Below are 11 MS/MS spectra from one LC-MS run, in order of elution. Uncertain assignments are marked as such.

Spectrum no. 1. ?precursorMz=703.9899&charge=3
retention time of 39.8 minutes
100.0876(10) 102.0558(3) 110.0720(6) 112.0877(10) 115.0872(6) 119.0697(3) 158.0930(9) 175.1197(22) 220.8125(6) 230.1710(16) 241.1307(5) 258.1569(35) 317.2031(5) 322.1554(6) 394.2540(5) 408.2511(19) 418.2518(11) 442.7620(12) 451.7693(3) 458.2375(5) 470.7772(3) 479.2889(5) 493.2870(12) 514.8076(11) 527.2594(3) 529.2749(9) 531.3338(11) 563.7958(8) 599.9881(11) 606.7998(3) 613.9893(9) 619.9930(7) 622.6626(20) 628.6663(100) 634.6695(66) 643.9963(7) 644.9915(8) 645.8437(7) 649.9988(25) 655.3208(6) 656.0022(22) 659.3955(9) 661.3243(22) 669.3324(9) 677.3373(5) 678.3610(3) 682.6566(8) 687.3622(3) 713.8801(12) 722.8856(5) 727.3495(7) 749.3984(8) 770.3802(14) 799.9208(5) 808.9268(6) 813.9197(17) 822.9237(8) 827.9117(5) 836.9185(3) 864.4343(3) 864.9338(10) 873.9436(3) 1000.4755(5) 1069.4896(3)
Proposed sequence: [+229.1629]-STIQRS[+79.9663]TETGM[+15.9949]AAEM[+15.9949]R, 65% or [+229.1629]-STIQRST[+79.9663]ETGM[+15.9949]AAEM[+15.9949]R, 30%
The fragments leave the site open.
Peak identities (top candidate):
258.16 y2-CH4SO
175.12 y1
408.25 b5²⁺
230.17 cleaved tag
442.76 b6-H3PO4²⁺
493.29 b7-H3PO4²⁺
418.25 b2
531.33 b3
112.09 Imm-R-NH3
529.27 y5-CH4SO
659.40 b4
158.09 y1-NH3
682.66 precursor-CH4SO³⁺
322.16 y2
458.24 y4-CH4SO
317.20 b1
606.80 b8²⁺
102.06 Imm-E

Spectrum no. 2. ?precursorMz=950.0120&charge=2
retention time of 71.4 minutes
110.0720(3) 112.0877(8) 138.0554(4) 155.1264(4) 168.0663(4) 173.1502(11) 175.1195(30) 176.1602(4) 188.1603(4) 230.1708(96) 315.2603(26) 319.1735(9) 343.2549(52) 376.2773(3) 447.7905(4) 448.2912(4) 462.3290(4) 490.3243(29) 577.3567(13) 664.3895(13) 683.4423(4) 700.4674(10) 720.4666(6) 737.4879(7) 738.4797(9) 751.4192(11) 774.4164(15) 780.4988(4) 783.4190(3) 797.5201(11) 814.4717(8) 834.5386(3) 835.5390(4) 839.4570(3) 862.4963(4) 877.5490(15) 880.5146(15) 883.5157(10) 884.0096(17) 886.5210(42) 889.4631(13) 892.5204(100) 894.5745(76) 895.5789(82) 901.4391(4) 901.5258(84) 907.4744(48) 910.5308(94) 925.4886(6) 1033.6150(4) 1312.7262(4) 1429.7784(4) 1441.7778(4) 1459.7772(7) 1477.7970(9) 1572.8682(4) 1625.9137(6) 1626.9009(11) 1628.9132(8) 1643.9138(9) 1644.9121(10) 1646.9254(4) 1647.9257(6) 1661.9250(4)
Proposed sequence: [+229.1629]-LFSSSSS[+79.9663]PPPAK[+229.1629]R, 90% or [+229.1629]-LFSSSS[+79.9663]SPPPAK[+229.1629]R, 10%
The fragments leave the site open.
Theoretical neutral mass: 1898.0069 Da | Cleavages seen: 9 of 12 | Order not fixed by the main ion series: S6-S7, P10-K12
Peak identities (top candidate):
230.17 cleaved tag
895.58 y6 13C
894.57 y6
343.25 b1
907.47 b7-H3PO4
175.12 y1
490.32 b2
315.26 a1
877.55 y6-NH3
577.36 b3
664.39 b4
797.52 y5
751.42 b5
700.47 y4
112.09 Imm-R-NH3
720.47 PPPAK[+229.1629] internal
462.33 a2
683.44 y4-NH3
780.50 y5-NH3
448.29 y6²⁺ 13C
447.79 y6²⁺

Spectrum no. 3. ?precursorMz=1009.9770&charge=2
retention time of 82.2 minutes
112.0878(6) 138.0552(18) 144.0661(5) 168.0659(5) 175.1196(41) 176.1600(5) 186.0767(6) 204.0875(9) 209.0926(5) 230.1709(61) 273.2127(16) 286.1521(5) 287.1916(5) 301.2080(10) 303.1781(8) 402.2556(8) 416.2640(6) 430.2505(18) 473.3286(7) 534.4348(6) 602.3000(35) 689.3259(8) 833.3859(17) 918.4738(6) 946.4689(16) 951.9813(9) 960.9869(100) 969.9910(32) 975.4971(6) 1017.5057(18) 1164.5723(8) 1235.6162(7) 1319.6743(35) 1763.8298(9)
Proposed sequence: [+229.1629]-AEGDSSGLAFASNS[+79.9663]LQR, 55% or [+229.1629]-AEGDSSGLAFAS[+79.9663]NSLQR, 40%
The fragments leave the site open.
Peak identities (top candidate):
960.99 precursor-H3PO4²⁺
230.17 cleaved tag
175.12 y1
602.30 b4
1319.67 y13-H3PO4
1017.51 b9
430.25 b2
833.39 b7
946.47 b8
273.21 a1
301.21 b1
303.18 y2
402.26 a2
1164.57 b10
689.33 b5
1235.62 b11
416.26 y3
975.50 y9-H3PO4
918.47 a8
112.09 Imm-R-NH3
286.15 y2-NH3

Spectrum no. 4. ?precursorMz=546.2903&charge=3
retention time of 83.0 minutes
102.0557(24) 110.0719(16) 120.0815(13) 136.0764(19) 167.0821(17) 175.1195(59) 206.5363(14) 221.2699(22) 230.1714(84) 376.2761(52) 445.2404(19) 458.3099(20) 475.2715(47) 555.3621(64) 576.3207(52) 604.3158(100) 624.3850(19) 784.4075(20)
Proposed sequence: [+229.1629]-TGSEPTLS[+79.9663]PALVR, 95%
Theoretical neutral mass: 1635.8436 Da | Cleavages seen: 5 of 12 | Order not fixed by the main ion series: T1-S3, P5-S8, A10-V12
Peak identities:
604.32 b4
230.17 cleaved tag
555.36 y5
175.12 y1
576.32 y11-H3PO4²⁺
475.27 b3
102.06 Imm-E
458.31 y4
784.41 b6-H2O
624.39 y6-H3PO4

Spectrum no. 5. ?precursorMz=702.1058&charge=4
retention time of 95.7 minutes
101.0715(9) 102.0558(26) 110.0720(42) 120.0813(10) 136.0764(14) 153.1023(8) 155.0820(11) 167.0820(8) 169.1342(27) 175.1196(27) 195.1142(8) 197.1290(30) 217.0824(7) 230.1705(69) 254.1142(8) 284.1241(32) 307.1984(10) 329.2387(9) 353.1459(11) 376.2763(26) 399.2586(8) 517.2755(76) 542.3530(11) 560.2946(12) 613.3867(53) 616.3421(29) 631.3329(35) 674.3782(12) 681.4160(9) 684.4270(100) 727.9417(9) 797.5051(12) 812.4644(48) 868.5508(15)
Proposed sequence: [+229.1629]-VVNAAIATASSAPGES[+79.9663]EEPVVPSASR, 25% or [+229.1629]-VVNAAIATAS[+79.9663]SAPGESEEPVVPSASR, 20% or [+229.1629]-VVNAAIATASS[+79.9663]APGESEEPVVPSASR, 20% or [+229.1629]-VVNAAIAT[+79.9663]ASSAPGESEEPVVPSASR, 20%
The fragments leave the site open.
Peak identities (top candidate):
684.43 b5
517.28 y5
230.17 cleaved tag
613.39 b4
812.46 y8
284.12 PGE internal
197.13 PV internal
616.34 y6
169.13 PV-CO internal
175.12 y1
102.06 Imm-E
868.55 b7
797.51 b6
542.35 b3
155.08 PG internal
329.24 b1

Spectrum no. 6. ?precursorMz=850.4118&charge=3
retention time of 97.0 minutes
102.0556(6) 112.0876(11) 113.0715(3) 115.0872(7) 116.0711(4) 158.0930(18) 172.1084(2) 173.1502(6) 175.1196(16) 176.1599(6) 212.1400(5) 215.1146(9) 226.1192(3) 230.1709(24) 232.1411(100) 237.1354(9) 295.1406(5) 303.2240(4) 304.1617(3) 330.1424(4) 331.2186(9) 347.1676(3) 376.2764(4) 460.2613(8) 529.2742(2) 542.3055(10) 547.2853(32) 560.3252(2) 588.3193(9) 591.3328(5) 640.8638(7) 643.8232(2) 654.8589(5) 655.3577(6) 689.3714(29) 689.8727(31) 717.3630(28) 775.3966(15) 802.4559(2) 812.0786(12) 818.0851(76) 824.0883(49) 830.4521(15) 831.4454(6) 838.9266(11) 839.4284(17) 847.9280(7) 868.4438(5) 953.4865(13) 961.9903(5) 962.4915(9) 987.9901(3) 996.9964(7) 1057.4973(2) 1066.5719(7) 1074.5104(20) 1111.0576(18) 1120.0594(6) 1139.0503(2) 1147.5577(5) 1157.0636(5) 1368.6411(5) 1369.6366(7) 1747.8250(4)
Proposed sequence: [+229.1629]-TEQELPRPQS[+79.9663]PSDLDSLDGR, 99%
Theoretical neutral mass: 2548.2009 Da | Cleavages seen: 13 of 19 | Order not fixed by the main ion series: P6-R7, P8-Q9, P11-D13, L14-D15, S16-L17
Peak identities:
232.14 y2
547.29 y5
689.87 b10-H3PO4²⁺ 13C
689.37 b10-H3PO4²⁺
717.36 b4
230.17 cleaved tag
1074.51 y10
158.09 y1-NH3
839.43 b13-H3PO4²⁺ 13C
175.12 y1
830.45 b5
775.40 y7
838.93 b13-H3PO4²⁺
112.09 Imm-R-NH3
542.31 b7²⁺
331.22 b1
215.11 y2-NH3
588.32 b3
460.26 b2
1369.64 y13-H3PO4 13C
1066.57 b7-NH3
655.36 b9²⁺ 13C
102.06 Imm-E
1368.64 y13-H3PO4
654.86 b9²⁺
303.22 a1
330.14 y3-NH3
226.12 PQ internal
347.17 y3
802.46 a5
560.33 a3
529.27 y5-H2O

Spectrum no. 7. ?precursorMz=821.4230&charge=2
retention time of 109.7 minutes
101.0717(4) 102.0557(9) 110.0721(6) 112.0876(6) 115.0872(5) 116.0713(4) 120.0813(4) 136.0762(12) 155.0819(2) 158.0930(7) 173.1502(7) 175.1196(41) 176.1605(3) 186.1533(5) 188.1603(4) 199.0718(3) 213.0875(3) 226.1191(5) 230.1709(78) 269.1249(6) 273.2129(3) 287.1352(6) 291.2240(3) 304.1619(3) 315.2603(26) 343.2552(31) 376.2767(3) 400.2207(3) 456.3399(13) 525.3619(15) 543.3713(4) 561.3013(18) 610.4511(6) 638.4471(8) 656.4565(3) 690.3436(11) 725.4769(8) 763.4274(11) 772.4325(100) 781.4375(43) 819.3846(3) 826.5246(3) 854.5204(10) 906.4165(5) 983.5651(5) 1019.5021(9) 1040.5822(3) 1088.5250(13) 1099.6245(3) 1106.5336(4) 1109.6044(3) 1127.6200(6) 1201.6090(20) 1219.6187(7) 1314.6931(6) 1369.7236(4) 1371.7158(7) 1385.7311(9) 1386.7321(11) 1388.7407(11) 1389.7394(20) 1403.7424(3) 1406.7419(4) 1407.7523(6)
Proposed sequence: [+229.1629]-ILS[+79.9663]LSEEGSLER, 95% or [+229.1629]-ILSLS[+79.9663]EEGSLER, 5%
The fragments leave the site open.
Theoretical neutral mass: 1640.8225 Da | Cleavages seen: 9 of 11 | Order not fixed by the main ion series: G8-L10
Peak identities (top candidate):
772.43 precursor-H3PO4²⁺
230.17 cleaved tag
175.12 y1
343.26 b1
315.26 a1
1201.61 y11-H3PO4
561.30 y5
525.36 b3-H3PO4
456.34 b2
1088.53 y10-H3PO4
690.34 y6
854.52 b6-H3PO4
102.06 Imm-E
1019.50 y9
638.45 b4-H3PO4
725.48 b5-H3PO4
158.09 y1-NH3
287.14 y2-NH3
1127.62 b9-H3PO4
112.09 Imm-R-NH3
983.57 b7-H3PO4
906.42 y8
304.16 y2
1040.58 b8-H3PO4
400.22 y3-NH3
819.38 y7

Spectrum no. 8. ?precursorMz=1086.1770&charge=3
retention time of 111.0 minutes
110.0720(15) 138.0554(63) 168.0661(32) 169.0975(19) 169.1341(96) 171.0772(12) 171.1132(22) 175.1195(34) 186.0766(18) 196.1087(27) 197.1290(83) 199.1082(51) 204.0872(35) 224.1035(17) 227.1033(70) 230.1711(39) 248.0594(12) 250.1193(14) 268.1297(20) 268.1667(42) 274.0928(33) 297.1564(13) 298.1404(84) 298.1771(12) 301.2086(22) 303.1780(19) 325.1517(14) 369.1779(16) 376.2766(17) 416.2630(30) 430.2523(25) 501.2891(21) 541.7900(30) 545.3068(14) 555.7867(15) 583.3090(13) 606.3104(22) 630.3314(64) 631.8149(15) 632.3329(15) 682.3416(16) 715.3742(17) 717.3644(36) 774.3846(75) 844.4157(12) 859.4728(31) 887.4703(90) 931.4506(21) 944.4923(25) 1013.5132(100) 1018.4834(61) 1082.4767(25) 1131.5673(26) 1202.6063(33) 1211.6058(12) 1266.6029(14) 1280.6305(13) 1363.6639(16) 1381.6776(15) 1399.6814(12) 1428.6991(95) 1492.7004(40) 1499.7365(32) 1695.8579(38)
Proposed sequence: [+229.1629]-AEAESGLGS[+79.9663]PTSTPVAPEALSSEM[+15.9949]SELGAR, 98%
Theoretical neutral mass: 3255.5057 Da | Cleavages seen: 16 of 29 | Order not fixed by the main ion series: S9-A16, P17-E18, A19-L20, S21-M24, G28-A29
Peak identities:
1013.51 b9-H3PO4
1428.70 y14-CH4SO
887.47 b7
298.14 APE internal
774.38 b6
630.33 b4
1018.48 y10-CH4SO
268.17 PVA internal
1492.70 y14
230.17 cleaved tag
1695.86 y17-CH4SO
717.36 b5
175.12 y1
1202.61 y12-CH4SO
1499.74 y15-CH4SO
859.47 a7
416.26 y4
1131.57 y11-CH4SO
944.49 b8
1082.48 y10
430.25 b2
301.21 b1
501.29 b3
931.45 y9-CH4SO
303.18 y3
715.37 y7-CH4SO
369.18 APEA internal
632.33 y6
545.31 y5
1266.60 y12
583.31 PTSTPV internal
1211.61 b11-H3PO4
844.42 y8-CH4SO
298.18 TPV internal

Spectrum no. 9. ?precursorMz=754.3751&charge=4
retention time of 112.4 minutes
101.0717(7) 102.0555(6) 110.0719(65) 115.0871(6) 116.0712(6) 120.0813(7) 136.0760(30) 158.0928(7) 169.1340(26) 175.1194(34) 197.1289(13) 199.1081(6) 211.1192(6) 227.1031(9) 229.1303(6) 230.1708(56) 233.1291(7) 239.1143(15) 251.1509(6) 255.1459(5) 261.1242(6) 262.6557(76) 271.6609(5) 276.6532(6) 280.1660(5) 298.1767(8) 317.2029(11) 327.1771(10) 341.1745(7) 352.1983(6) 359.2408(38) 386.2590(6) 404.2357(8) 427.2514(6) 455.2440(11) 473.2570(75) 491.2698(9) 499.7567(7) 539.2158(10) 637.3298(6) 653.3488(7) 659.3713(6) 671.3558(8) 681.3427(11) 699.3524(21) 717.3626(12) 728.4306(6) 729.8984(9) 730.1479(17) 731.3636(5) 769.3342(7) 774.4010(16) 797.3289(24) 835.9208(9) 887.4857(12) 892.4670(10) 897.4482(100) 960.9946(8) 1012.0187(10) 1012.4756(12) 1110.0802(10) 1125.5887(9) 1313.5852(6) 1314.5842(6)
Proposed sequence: [+229.1629]-SSS[+79.9663]PEPVTHLK[+229.1629]WDDPYYDIAR, 95%
Theoretical neutral mass: 3013.4628 Da | Cleavages seen: 12 of 20 | Order not fixed by the main ion series: S3-E5, P6-T8, W12-D13, P15-Y16, Y17-D18, I19-A20
Peak identities:
897.45 y7
473.26 b3-H3PO4
110.07 Imm-H
230.17 cleaved tag
359.24 y3
175.12 y1
136.08 Imm-Y
169.13 PV-CO internal
797.33 b5
699.35 b5-H3PO4
774.40 K[+229.1629]WDD internal
239.11 TH internal
197.13 PV internal
1012.48 y8
317.20 b1
892.47 y12²⁺
539.22 DPYY internal
835.92 y11²⁺
227.10 PE internal
960.99 y13²⁺
404.24 b2
298.18 PVT internal
233.13 PY-CO internal
158.09 y1-NH3
769.33 a5
229.13 y2-NH3
1314.58 y10 13C
261.12 PY internal
102.06 Imm-E
211.12 TH-CO internal
1313.59 y10
352.20 THL internal
637.33 y5
199.11 PE-CO internal
251.15 HL internal
659.37 K[+229.1629]WD internal
280.17 PVT-H2O internal

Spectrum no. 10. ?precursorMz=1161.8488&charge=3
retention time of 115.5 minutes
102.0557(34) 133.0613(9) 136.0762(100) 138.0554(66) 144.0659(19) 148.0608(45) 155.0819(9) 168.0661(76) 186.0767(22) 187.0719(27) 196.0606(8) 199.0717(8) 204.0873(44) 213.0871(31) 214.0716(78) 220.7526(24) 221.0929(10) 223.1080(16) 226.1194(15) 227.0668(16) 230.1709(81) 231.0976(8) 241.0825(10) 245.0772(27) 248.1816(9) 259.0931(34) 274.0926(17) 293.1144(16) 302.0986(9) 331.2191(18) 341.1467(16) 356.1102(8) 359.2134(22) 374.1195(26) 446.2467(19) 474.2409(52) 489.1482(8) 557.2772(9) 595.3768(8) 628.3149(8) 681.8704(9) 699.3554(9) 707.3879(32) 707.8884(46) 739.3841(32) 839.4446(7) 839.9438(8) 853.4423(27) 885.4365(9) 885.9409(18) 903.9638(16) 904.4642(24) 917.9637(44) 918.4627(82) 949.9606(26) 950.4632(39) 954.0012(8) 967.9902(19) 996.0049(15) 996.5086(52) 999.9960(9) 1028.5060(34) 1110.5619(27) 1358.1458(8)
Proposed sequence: [+229.1629]-EDM[+15.9949]AALEK[+229.1629]DYEEVGIDSYEDEDEGEE, 90%
Theoretical neutral mass: 3482.4972 Da | Cleavages seen: 7 of 25 | Order not fixed by the main ion series: M3-K8, Y10-E11, V13-E25
Peak identities:
136.08 Imm-Y
230.17 cleaved tag
474.24 b2
148.06 y1
950.46 b12²⁺ 13C
102.06 Imm-E
259.09 y2-H2O
739.38 b9²⁺
949.96 b12²⁺
374.12 EDE internal
359.21 b1
446.25 a2
331.22 a1
885.94 b11²⁺ 13C
557.28 b3-CH4SO
885.44 b11²⁺
681.87 b8²⁺
302.10 DEG internal
699.36 b5-CH4SO
489.15 EDED internal
628.31 b4-CH4SO
356.11 EDE-H2O internal

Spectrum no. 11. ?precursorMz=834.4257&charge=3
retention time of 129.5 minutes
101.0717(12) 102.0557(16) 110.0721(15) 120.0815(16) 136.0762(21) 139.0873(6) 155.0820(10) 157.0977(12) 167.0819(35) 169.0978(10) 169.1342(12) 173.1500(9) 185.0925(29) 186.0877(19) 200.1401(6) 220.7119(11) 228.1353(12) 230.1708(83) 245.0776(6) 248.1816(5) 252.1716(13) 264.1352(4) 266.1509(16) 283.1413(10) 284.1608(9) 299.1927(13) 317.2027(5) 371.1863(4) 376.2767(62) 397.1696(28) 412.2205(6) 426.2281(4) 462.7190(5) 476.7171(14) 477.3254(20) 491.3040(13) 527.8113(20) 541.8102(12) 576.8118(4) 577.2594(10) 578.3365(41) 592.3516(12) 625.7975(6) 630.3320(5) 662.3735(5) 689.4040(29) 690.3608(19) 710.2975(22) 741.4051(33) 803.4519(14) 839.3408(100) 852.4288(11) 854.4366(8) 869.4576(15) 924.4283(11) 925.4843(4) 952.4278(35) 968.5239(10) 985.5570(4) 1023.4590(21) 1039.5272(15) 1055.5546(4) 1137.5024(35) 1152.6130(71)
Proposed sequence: [+229.1629]-S[+79.9663]PTDEIANLVPSVQYSDK[+229.1629], 95%
Theoretical neutral mass: 2500.2504 Da | Cleavages seen: 14 of 17 | Order not fixed by the main ion series: P2-D4, L9-V10
Peak identities:
839.34 b5
230.17 cleaved tag
1152.61 y8
376.28 y1
578.34 y3
167.08 PS-H2O internal
1137.50 b8
952.43 b6
741.41 y4
185.09 PS internal
397.17 b1
710.30 b4
1023.46 b7
136.08 Imm-Y
186.09 AN internal
266.15 VPS-H2O internal
102.06 Imm-E
1039.53 b8-H3PO4
869.46 y5
491.30 y2
101.07 Imm-Q
228.14 NL internal
157.10 PS-CO internal
852.43 y5-NH3
924.43 a6
968.52 y6
577.26 b3-H2O
284.16 VPS internal
245.08 DE internal
412.22 PSVQ internal
200.14 NL-CO internal
1055.55 y7
426.23 y5-H2O²⁺
925.48 b7-H3PO4
576.81 y8²⁺

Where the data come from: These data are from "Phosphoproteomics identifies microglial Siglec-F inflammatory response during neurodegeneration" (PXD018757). The sample was sourced from Mus musculus. The sample: method: TMT labelled, phosphopeptide enrichment, LC-MS/MS. Peptides were generated by digestion with trypsin. The experiment used HCD for fragmentation.